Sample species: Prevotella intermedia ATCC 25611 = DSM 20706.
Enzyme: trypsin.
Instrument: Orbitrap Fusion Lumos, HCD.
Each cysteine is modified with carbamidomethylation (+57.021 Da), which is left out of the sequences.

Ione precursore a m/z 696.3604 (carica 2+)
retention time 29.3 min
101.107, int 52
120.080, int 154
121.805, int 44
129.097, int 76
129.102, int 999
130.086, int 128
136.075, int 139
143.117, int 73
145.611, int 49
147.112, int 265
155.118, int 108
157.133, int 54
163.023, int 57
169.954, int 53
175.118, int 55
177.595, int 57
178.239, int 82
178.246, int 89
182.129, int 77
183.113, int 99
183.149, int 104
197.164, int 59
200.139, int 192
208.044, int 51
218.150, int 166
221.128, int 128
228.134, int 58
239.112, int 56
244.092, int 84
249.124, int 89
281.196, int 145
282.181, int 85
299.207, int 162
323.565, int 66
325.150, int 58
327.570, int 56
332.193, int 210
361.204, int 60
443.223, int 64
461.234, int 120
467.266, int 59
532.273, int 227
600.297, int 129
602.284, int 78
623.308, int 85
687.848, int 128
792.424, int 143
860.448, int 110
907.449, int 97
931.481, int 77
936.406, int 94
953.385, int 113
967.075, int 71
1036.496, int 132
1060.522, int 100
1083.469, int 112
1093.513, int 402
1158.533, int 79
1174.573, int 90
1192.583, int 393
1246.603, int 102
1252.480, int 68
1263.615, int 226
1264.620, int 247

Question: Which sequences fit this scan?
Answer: KAVGEDFLAENAK
Match probability: 99%

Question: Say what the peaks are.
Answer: a1 at 101.107 | Imm-F at 120.080 | y1-H2O at 129.102 | y1-NH3 at 130.086 | y1 at 147.112 | b2-H2O at 182.129 | b2-NH3 at 183.113 | b2 at 200.139 | y2 at 218.150 | int(AVG) at 228.134 | int(EN) at 244.092 | b3-H2O at 281.196 | b3-NH3 at 282.181 | b3 at 299.207 | y3 at 332.193 | y4-H2O at 443.223 | y4 at 461.234 | y5 at 532.273 | b6 at 600.297 | b12^2 at 623.308 | precursor-NH3^2 at 687.848 | y7 at 792.424 | b8 at 860.448 | y8 at 907.449 | b9 at 931.481 | y9 at 1036.496 | b10 at 1060.522 | y10 at 1093.513 | b11 at 1174.573 | y11 at 1192.583 | y12-NH3 at 1246.603 | y12 at 1263.615 | y12 iso1 at 1264.620